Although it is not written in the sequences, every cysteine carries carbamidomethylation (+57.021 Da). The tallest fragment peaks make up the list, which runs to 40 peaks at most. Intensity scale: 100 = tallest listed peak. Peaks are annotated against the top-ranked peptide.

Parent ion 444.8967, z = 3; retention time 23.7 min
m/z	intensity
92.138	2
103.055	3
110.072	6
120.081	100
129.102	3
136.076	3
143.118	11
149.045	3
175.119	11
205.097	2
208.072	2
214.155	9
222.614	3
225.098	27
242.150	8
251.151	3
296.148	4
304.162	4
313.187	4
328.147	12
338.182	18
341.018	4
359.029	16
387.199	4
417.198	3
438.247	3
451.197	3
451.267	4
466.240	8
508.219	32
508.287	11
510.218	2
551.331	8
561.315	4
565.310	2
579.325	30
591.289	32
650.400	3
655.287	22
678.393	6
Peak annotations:
110.07 H immonium
120.08 F immonium
175.12 y1
205.10 internal FG
225.10 b2
242.15 internal LGA
251.15 internal HI
296.15 y5-CH4SO 2+
304.16 y2
328.15 y5 2+
338.18 b3
387.20 y3-CH4SO
451.20 y3
451.27 b4
508.22 y4
508.29 b5
551.33 a6
561.32 b6-H2O
579.33 b6
591.29 y5-CH4SO
650.40 a7
655.29 y5
678.39 b7
Possible identities: {"SHILGAVFGM(+15.99)ER": "secure, 99%"}
PTMs: oxidation on M10
Molecular formula: C58H93N17O17S
Matched intensity: 82%
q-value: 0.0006
Species: Thermoclostridium stercorarium
Stretches of unproven order: S1-H2

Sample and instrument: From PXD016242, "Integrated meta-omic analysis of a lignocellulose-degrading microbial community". The sample: organism: SEM1b microbial consortium (Ruminiclostridium thermocellum, Coprothermobacter proteolyticus, Methanothermobacter thermautotrophicus and others); material: cells from culture; medium: spruce cellulose medium; time: 38 h. The proteins had been digested by trypsin. How were the spectra acquired? On Q Exactive, using HCD.